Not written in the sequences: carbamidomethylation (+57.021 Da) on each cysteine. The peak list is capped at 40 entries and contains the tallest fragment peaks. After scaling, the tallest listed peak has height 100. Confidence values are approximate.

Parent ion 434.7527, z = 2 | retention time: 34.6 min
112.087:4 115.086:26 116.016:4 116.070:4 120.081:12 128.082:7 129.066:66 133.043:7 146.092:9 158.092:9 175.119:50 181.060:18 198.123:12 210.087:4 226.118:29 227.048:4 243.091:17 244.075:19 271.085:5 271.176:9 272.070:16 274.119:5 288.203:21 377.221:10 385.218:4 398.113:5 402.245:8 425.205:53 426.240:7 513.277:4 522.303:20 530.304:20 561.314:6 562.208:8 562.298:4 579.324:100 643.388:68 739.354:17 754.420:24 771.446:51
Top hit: PQLQNLR
Confidence: 0.99
Modified residues: none
Molecular formula: C37H65N13O11
Precursor error: -2.1 ppm
Precursor neutral mass: 867.491 Da
Peak assignments:
y5 643.388
y6 771.446
y1 175.119
b2 226.118
y6-NH3 754.420
y2 288.203
y4 530.304
a2 198.123
y1-NH3 158.092
y2-NH3 271.176
y3 402.245
parent-NH3^2 426.240
y3-NH3 385.218
y4-NH3 513.277
immonium R-NH3 112.087

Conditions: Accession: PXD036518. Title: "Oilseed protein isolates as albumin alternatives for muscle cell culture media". Conditions of this sample: organism: Glycine max; material: soybean protein isolate; extract: alkaline extraction, acid precipitation, soluble at pH 7.2, ultrafiltration 3 kDa. enzyme=trypsin. The measurements used Orbitrap Exploris 480 as the mass spectrometer and HCD for fragmentation.